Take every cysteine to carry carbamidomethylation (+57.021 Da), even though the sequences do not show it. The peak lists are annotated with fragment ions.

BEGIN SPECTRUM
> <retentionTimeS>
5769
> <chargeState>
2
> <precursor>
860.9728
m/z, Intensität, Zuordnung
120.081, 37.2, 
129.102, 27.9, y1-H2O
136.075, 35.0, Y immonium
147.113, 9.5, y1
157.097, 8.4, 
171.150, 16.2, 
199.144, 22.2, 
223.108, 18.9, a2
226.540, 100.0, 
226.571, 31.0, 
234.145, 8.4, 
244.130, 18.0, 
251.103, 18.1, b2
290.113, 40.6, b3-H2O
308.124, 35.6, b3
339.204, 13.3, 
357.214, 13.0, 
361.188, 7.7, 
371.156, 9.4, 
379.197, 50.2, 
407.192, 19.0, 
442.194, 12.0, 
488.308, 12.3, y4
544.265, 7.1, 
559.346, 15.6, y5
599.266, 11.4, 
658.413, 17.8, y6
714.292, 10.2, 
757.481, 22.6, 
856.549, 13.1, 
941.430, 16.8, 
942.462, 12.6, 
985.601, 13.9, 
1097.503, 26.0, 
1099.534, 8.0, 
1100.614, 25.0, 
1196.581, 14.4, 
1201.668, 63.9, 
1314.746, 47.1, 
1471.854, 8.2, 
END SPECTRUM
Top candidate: YSGILTDEAIVADLLK, good
Chemical formula: C78H129N17O26; Precursor error: +0.9 ppm; Explained intensity: 26%; Bonds covered: 6 of 15; Order taken from the database: Y1-S2, I4-I10, D13-L15

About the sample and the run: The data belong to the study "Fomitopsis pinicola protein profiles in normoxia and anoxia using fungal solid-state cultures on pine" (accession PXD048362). Taxon: Fomitopsis pinicola. For digestion, trypsin was used. Instrument: Orbitrap Exploris 480.